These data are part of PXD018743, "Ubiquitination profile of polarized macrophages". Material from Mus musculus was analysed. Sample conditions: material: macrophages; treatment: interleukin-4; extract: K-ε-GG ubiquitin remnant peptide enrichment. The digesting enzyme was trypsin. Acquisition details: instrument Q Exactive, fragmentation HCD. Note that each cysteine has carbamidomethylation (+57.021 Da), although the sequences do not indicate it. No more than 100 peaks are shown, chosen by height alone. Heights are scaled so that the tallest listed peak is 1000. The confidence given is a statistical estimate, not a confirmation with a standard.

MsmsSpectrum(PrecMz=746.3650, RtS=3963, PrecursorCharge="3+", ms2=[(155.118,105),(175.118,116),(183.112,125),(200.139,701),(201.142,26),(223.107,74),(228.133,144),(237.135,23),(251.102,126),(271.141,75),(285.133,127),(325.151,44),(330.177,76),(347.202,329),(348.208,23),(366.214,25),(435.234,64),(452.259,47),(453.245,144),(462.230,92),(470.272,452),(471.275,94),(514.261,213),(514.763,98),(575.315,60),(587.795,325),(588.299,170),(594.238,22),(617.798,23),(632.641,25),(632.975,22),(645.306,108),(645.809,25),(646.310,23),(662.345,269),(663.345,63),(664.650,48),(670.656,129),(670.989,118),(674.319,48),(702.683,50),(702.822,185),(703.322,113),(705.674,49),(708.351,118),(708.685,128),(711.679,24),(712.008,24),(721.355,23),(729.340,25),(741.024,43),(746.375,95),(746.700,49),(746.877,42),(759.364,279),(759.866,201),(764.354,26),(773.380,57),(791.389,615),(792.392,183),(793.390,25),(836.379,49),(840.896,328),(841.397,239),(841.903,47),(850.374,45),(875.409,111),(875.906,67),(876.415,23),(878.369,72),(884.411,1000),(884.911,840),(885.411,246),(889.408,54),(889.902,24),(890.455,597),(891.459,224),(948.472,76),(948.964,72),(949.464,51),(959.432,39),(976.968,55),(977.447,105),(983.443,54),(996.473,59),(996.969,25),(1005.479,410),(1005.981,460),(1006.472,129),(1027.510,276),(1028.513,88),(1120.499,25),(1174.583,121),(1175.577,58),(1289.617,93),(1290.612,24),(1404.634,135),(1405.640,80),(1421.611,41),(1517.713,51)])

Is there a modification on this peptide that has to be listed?
Yes. Reportable: a diglycine remnant of ubiquitin on K3.

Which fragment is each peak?
175.118 -> y1 +R, 347.202 -> y3 +TA, 462.230 -> y4 +D, 575.315 -> y5 +I, 662.345 -> y6 +S, 791.389 -> y7 +E, 890.455 -> y8 +V, 1027.510 -> y9 +H, 514.261 -> y9++, 1174.583 -> y10 +F, 587.795 -> y10++, 1289.617 -> y11 +D, 645.306 -> y11++, 1404.634 -> y12 +D, 702.822 -> y12++, 1517.713 -> y13 +L, 759.364 -> y13++, 840.896 -> y14++ +Y, 884.411 -> y15++ +S, 1005.479 -> y16++ +K(+114.04), 670.656 -> y16+++, 708.351 -> y17+++ +L, 228.133 -> b2 +NL, 470.272 -> b3 +K(+114.04), 948.472 -> b7, 674.319 -> b10++ +DFH, 996.473 -> b16++, 330.177 -> y3-NH3, 223.107 -> y4-NH3++, 773.380 -> y7-H2O, 875.409 -> y15-H2O++, 452.259 -> b3-H2O, 453.245 -> b3-NH3, 200.139 -> a2, 237.135 -> HV internal, 251.102 -> SY internal, 285.133 -> FH internal, 201.142 -> a2 13C, 348.208 -> y3 13C, 471.275 -> b3 13C, 514.763 -> y9++ 13C, 588.299 -> y10++ 13C, 645.809 -> y11++ 13C, 646.310 -> y11++ 13C2, 663.345 -> y6 13C, 670.989 -> y16+++ 13C, 703.322 -> y12++ 13C, 708.685 -> y17+++ 13C, 759.866 -> y13++ 13C, 792.392 -> y7 13C, 793.390 -> y7 13C2, 841.397 -> y14++ 13C, 841.903 -> y14++ 13C2, 875.906 -> y15-H2O++ 13C, 876.415 -> y15-H2O++ 13C2, 884.911 -> y15++ 13C, 885.411 -> y15++ 13C2, 891.459 -> y8 13C, 996.969 -> b16++ 13C, 1005.981 -> y16++ 13C, 1028.513 -> y9 13C, 1175.577 -> y10 13C, 1290.612 -> y11 13C, 1405.640 -> y12 13C

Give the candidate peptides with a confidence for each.
NLK(+114.04)SYLDDFHVESIDTAR [0.99]